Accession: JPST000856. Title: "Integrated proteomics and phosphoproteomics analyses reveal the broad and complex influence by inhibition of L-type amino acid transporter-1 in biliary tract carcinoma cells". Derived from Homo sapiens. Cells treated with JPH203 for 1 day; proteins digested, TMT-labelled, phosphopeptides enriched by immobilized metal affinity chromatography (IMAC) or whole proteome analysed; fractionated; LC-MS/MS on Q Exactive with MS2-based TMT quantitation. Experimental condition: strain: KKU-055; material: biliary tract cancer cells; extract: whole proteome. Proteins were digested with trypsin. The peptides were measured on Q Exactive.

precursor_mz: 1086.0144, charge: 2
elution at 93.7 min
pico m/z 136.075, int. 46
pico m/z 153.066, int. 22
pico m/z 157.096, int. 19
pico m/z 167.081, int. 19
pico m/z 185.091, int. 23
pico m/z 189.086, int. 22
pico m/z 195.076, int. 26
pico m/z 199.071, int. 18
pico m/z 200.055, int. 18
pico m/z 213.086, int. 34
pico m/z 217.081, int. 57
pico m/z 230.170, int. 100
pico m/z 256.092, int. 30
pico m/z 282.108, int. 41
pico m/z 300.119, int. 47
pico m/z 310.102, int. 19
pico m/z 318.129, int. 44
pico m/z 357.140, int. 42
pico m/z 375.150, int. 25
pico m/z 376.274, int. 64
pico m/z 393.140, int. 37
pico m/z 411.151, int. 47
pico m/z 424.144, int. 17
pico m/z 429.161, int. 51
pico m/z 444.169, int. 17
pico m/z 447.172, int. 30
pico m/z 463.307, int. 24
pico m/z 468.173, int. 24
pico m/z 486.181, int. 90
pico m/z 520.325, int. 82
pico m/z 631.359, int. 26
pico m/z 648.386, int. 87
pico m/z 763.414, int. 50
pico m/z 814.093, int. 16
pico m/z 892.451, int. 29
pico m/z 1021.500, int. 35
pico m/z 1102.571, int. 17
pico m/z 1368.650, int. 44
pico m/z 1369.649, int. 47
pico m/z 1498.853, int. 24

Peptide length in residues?
Peptide length = 18 residues.

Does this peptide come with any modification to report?
Yes: acetylation on the N-terminus and a TMT 6/10/11-plex tag on K18.

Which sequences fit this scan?
1) (+42.01)-STDTGVSLPSYEEDQGSK(+229.16) 0.99

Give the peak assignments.
immonium Y (136.08); int(GV) (157.10); int(PS-H2O) (167.08); int(PS) (185.09); int(TD-CO) (189.09); int(TD-H2O) (199.07); b2-H2O (213.09); int(TD) (217.08); cleaved tag (230.17); a3 (318.13); int(TDTG) (375.15); y1 (376.27); b4-H2O (429.16); b4 (447.17); y2 (463.31); b5-H2O (486.18); y3 (520.33); y4-NH3 (631.36); y4 (648.39); y5 (763.41); y6 (892.45); y7 (1021.50); y10 (1368.65); y10 isotope (1369.65)

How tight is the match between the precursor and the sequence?
From the calculated m/z, 1086.0131, an error of +1.2 ppm follows.

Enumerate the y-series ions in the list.
y1, y2, y3, y4, y5, y6, y7 and y10.